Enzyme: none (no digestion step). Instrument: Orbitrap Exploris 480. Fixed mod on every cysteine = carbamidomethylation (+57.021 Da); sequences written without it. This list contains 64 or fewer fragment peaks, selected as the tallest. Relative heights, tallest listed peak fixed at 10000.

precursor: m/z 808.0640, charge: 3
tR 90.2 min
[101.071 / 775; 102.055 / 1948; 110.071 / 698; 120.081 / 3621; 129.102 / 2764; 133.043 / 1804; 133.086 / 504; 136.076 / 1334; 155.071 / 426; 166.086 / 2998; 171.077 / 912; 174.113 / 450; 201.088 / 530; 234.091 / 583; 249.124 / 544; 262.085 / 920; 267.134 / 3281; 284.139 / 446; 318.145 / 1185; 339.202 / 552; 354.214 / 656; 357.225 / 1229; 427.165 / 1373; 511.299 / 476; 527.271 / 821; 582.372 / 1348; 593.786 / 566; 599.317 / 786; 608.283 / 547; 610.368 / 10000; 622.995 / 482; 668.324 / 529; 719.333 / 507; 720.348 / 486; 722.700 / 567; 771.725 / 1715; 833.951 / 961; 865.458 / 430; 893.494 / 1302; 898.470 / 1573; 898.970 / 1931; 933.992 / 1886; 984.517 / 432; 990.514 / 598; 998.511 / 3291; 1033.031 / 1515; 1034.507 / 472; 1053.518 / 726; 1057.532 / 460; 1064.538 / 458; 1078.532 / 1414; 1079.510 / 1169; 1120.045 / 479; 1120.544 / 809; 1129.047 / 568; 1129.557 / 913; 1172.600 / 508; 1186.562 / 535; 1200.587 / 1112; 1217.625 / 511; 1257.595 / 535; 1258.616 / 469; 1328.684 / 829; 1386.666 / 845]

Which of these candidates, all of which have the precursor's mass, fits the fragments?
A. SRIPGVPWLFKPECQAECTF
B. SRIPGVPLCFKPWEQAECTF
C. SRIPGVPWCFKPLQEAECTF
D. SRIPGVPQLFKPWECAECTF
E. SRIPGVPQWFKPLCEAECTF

Pick C, SRIPGVPWCFKPLQEAECTF.

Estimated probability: 0.99
Annotated peaks:
  166.086 y1
  267.134 y2
  427.165 y3
  357.225 b3
  511.299 b5
  610.368 b6
  354.214 b7²⁺
  893.494 b8
  527.271 b9²⁺
  1328.684 b11
  833.951 b14²⁺
  898.470 b15²⁺
  933.992 b16²⁺
  998.511 b17²⁺
  1078.532 b18²⁺
  1129.047 b19²⁺
  249.124 y2-H2O
  1120.045 b19-H2O²⁺
  1120.544 b19-NH3²⁺
  582.372 a6
  201.088 internal EA
  234.091 internal CT-CO
  262.085 internal CT
  284.139 internal PW
  339.202 internal PLQ
  668.324 internal PLQEAE
  719.333 internal PWCFK
  101.071 imm(Q)
  102.055 imm(E)
  120.081 imm(F)
  133.043 imm(C(cam))
  898.970 b15²⁺+i
  1129.557 b19²⁺+i